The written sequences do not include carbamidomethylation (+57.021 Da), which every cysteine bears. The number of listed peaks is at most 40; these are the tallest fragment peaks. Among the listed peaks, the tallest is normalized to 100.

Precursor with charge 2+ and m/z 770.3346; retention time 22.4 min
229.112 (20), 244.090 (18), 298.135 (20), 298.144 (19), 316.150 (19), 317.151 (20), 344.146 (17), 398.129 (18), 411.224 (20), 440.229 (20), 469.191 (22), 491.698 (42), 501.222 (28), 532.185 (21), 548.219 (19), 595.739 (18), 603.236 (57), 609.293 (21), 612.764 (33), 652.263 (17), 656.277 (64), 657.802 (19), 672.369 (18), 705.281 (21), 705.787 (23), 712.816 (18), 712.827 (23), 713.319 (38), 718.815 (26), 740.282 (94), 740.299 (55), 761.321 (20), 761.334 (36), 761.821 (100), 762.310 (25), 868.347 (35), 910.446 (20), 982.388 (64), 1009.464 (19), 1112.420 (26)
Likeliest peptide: DLSLENGAHAY[+79.9663]NR [confident, 99%]
Modified residues: phosphorylation on Y11 | Monoisotopic mass: 1538.6515 Da | Precursor error: +2.1 ppm | Matched intensity: 51% | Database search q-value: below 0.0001 | From protein: DNA (cytosine-5)-methyltransferase 1 (DNMT1, P26358) | Organism: Homo sapiens
Ions assigned: 532.185 -> y3 +Y[+79.9663]NR, 603.236 -> y4 +A, 740.282 -> y5 +H, 868.347 -> y7 +GA, 982.388 -> y8 +N, 491.698 -> y8²⁺, 612.764 -> y10²⁺ +LE, 656.277 -> y11²⁺ +S, 712.816 -> y12²⁺ +L, 316.150 -> b3 +DLS, 298.144 -> b3-H2O, 411.224 -> b4-H2O, 761.334 -> p-H2O²⁺, 761.821 -> p-NH3²⁺

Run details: Species of origin: Homo sapiens. Sample details: strain: HEK293T; material: cell lysate; extract: TiO2 phosphopeptide enrichment. The digesting enzyme was trypsin.